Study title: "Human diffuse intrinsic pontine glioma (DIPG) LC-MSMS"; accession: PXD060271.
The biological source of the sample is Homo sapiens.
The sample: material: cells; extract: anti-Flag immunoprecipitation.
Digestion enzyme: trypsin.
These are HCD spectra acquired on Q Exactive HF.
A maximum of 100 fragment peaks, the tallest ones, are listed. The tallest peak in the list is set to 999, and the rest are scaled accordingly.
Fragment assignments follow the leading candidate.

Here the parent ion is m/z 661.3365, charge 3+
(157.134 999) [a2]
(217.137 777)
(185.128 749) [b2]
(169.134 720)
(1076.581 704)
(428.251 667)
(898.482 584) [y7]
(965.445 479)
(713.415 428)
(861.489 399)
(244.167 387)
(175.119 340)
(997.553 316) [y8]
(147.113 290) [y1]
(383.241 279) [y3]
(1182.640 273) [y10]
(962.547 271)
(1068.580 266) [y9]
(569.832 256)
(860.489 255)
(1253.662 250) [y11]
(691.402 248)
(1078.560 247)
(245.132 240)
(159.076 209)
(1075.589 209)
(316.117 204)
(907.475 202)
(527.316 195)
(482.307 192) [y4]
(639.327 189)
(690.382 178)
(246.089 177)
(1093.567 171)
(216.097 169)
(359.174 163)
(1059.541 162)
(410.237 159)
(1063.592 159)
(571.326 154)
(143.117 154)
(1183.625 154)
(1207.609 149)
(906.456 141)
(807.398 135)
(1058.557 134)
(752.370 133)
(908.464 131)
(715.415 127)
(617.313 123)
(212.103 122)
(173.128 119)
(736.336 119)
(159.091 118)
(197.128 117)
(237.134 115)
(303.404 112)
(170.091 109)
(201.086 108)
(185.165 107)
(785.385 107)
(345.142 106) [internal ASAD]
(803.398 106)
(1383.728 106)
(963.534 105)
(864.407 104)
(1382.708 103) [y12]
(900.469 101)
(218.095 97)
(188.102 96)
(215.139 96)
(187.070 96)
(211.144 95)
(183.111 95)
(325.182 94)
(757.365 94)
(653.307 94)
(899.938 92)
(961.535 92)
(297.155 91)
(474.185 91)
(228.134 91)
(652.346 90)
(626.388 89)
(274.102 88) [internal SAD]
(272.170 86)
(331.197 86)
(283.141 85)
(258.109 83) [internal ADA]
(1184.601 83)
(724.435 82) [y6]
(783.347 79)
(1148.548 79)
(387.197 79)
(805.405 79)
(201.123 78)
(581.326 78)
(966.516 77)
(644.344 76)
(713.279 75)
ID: ALASADAEANAVC(pam)EIVHVK [probable]
Formula: C84H140N24O29S
Monoisotopic mass: 1980.9939 Da
Precursor mass error: -3.1 ppm
Matched intensity: 24%
From protein: Rho guanine nucleotide exchange factor TIAM1 (TIAM1, Q13009)
Protein positions: 1344-1362
Observed mass: 1980.988 Da